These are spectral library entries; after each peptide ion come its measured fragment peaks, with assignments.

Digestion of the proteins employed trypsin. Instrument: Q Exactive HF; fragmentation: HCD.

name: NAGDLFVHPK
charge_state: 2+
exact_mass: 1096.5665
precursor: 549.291
masses: [84.0813, 86.0967, 87.0556, 88.0396, 110.0712, 113.0711, 129.1017, 130.0862, 133.0430, 136.0754, 141.0652, 147.1127, 158.0921, 175.1189, 178.0641, 185.1643, 186.0868, 235.1168, 244.0928, 244.1647, 321.0649, 341.1070, 343.1438, 358.1350, 363.2135, 381.2233, 480.2910, 497.2685, 577.3027, 627.3555, 641.3344, 664.3411, 669.3351, 740.4440, 777.4246, 855.4703, 886.4217, 912.4913, 983.5234, 993.5258]
heights: [11, 40, 14, 28, 18, 10, 19, 9, 12, 11, 27, 26, 100, 16, 15, 16, 64, 8, 14, 50, 14, 11, 8, 15, 10, 30, 11, 8, 12, 38, 10, 36, 27, 25, 35, 14, 25, 85, 10, 29]
annotation: ["imm. K-17", "imm. L/I", "a1", "imm. D", "imm. H", null, "y1-18", "y1-17", null, null, null, "y1", "a2", null, null, null, "b2", "HP internal", "AGD internal", "y2", null, "b4-17", null, "b4", "y3-18", "y3", "y4", null, null, "y5", null, null, null, "y6", null, "y7", null, "y8", "y9", null]
Confidence: 99%